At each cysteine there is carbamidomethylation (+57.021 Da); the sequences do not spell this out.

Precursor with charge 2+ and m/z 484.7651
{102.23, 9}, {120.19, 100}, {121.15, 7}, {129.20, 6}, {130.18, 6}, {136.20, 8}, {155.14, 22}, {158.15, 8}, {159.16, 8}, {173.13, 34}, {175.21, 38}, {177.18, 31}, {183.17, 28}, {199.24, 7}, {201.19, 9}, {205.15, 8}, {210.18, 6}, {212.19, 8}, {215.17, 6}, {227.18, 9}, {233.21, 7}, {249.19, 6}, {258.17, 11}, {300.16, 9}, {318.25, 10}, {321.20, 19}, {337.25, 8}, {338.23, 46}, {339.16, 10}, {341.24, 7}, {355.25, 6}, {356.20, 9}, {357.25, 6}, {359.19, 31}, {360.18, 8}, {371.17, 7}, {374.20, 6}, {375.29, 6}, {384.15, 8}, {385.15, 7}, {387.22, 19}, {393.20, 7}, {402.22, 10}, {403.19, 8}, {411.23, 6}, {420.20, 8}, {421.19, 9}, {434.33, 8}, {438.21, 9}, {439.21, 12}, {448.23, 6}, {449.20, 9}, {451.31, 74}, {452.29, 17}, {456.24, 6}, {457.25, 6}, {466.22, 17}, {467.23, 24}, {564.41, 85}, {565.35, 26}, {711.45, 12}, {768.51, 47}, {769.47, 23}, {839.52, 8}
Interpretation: EAGFLLYR
Conf.: very strong, 99%
Mods: none; Calculated mass: 967.5127 Da; Backbone bonds with an ion: 7 of 7; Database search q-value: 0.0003; Protein: 2-oxoisovalerate dehydrogenase subunit alpha (Tb10.70.7550, Q38CH4); Location: 130-137; Observed mass: 967.516 Da; Residues the ladder does not order: none
Fragment annotation: 120.19: imm(F), 564.41: y4, 451.31: y3, 768.51: y6, 338.23: y2, 175.21: y1, 173.13: a2, 183.17: b2-H2O, 565.35: y4 iso1, 769.47: y6 iso1, 387.22: b4-H2O, 321.20: y2-NH3, 452.29: y3 iso1, 711.45: y5, 258.17: b3, 201.19: b2, 102.23: a1, 356.20: y5(2+), 158.15: y1-NH3, 839.52: y7, 136.20: imm(Y), 434.33: y3-NH3

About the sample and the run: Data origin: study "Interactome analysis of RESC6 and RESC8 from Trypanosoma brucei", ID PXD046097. The sample was obtained from Trypanosoma brucei. The sample: strain: procyclic form 29-13; material: mitochondrial extract; extract: streptavidin pulldown of biotinylated proteins; genotype: RESC6-TurboID, RESC14 RNAi. Proteins were digested with trypsin. Note that the data were acquired on Orbitrap Fusion Lumos with HCD fragmentation. Fragment tolerance: 0.5 m/z.